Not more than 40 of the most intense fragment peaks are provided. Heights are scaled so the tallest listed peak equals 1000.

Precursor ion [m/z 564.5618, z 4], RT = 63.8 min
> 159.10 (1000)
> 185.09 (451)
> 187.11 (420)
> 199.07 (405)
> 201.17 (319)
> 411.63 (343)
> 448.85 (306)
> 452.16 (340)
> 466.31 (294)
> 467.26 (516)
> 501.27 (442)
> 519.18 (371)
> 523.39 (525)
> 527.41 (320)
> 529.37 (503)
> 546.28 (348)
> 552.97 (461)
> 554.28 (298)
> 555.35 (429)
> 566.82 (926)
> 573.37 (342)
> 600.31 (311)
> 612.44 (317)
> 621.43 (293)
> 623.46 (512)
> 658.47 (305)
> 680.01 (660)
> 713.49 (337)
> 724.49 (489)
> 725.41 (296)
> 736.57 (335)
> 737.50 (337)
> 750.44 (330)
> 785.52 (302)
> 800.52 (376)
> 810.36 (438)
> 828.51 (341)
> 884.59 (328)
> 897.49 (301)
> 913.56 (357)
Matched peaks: {"y5": 467.26, "y7": 621.43, "y9": 897.49, "b6": 785.52, "b9++": 566.82, "b10++": 623.46, "y11-NH3++": 554.28}
What it could be:
  FINEDR(+10)LPHLLLYGPPGTGK(+8) (highly likely, 90%)
Chemical formula: C92[13C]12H161N21[15N]6O28
Theoretical neutral mass: 2254.2229 Da
Precursor mass error: -2.1 ppm
Share of listed intensity explained: 19%
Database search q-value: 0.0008
Measured neutral mass: 2254.218 Da
Stretches of unproven order: F1-R6, L7-H9, L12-Y13, G14-P15, P16-K20

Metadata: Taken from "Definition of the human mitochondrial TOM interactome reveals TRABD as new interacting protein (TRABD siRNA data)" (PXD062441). Sample organism: Homo sapiens. The sample: strain: HEK293 Flp-In T-REx; material: whole cell lysate; medium: SILAC DMEM high glucose with 10% dialyzed FBS; time: 72 h after siRNA transfection; silac mix: TRABD siRNA versus non-targeting siRNA. Protein cleavage by trypsin. Recorded with HCD fragmentation (instrument: Orbitrap Ascend). The fragment scans are low resolution (about ±0.5 m/z).